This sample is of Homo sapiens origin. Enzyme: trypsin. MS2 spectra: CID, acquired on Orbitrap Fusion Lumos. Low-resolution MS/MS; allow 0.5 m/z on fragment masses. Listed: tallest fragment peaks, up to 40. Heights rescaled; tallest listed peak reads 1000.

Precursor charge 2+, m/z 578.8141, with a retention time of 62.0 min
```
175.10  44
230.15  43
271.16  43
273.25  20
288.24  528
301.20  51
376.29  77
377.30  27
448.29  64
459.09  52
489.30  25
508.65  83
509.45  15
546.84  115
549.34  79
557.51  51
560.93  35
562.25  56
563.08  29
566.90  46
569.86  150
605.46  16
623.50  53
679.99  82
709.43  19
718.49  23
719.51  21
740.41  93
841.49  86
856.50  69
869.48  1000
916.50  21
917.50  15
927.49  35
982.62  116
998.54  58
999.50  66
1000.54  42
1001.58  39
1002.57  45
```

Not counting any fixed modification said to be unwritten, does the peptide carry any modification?
Yes. Modification entry: a TMT 6/10/11-plex tag on the N-terminus.

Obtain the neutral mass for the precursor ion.
The neutral mass is 1155.614 Da, from (m/z − 1.00728) × 2.

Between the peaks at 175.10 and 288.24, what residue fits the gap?
The gap amounts to 113.14; the matching residue is leucine or isoleucine (L/I) at residue mass 113.08.

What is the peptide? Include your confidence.
(tmt)-AFEYEIR, probability 0.95

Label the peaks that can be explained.
175.10 is y1, 288.24 is y2, 709.43 is y5, 856.50 is y6, 301.20 is b1, 448.29 is b2, 740.41 is b4, 869.48 is b5, 982.62 is b6, 271.16 is y2-17, 562.25 is y4-18, 273.25 is a1, 549.34 is a3, 841.49 is a5, 569.86 is parent-18^2

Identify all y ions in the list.
y1, y2, y5 and y6.

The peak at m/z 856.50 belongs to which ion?
For m/z 856.50, the assignment is y6: the last 6 residues (FEYEIR), charge 1+.

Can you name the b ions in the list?
b1, b2, b4, b5 and b6.

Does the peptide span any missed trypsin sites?
No, none.